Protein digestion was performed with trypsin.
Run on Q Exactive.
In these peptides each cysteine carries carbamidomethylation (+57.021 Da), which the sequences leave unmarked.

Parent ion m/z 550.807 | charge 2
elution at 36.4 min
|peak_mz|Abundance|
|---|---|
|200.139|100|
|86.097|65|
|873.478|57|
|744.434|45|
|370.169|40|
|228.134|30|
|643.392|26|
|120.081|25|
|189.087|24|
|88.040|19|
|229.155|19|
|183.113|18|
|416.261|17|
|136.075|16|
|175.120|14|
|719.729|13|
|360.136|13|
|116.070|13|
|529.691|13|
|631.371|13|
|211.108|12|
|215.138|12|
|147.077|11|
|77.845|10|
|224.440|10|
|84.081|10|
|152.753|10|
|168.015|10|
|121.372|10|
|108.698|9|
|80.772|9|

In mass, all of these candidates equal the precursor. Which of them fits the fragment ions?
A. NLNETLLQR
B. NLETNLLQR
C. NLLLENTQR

NLETNLLQR, candidate B.

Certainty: 0.99
Ion assignments: 86.097 Imm-L/I, 175.120 y1, 200.139 a2, 211.108 b2-NH3, 228.134 b2, 416.261 y3, 643.392 y5, 744.434 y6, 873.478 y7